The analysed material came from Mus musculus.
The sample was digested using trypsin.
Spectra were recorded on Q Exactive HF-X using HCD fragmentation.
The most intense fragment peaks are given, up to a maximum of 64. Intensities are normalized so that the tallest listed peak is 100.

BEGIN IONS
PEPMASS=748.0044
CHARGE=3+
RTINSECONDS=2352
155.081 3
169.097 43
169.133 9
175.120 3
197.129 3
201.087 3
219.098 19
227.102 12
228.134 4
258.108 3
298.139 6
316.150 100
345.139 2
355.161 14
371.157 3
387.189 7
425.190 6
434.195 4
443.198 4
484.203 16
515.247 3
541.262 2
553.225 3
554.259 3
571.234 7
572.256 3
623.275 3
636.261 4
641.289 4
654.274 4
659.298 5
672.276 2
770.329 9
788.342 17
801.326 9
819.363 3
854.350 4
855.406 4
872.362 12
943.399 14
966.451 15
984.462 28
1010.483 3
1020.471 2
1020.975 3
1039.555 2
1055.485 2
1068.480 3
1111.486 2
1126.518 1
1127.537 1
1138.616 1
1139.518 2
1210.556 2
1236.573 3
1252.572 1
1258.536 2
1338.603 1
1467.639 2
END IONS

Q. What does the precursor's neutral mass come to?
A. 2240.991 Da [(m/z − 1.00728) × 3].

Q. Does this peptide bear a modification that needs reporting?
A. No modifications to list.

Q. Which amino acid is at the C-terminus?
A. Glutamate (E).

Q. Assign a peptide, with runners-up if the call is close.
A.
- EGKEAGSEPVPEQESTEAAPAE (0.99)

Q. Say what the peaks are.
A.
y3 316.15
AP internal 169.10
b10 984.46
y2 219.10
b8 788.34
PEQE internal 484.20
b10-18 966.45
PEQ internal 355.16
EP internal 227.10
b8-18 770.33
PV-28 internal 169.13
PEQES internal 571.23
y4 387.19
b3-17 298.14
b7 659.30
b9^2 443.20
b7-18 641.29
b9-18^2 434.20
EQ internal 258.11
b5 515.25
PV internal 197.13
y2-18 201.09
b16-18^2 819.36
b6 572.26
GSEP internal 371.16
b6-18 554.26
QES internal 345.14
b12 1210.56
b11^2 541.26
b14 1467.64
y12 1258.54
b13 1338.60

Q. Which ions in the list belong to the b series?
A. b5, b6, b7, b8, b9, b10, b11, b12, b13 and b14.

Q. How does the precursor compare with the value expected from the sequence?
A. The deviation from the calculated m/z of 748.0046 is -0.3 ppm.

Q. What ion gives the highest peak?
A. m/z 316.150 is identified as y3, representing the last 3 residues (PAE), charge 1+.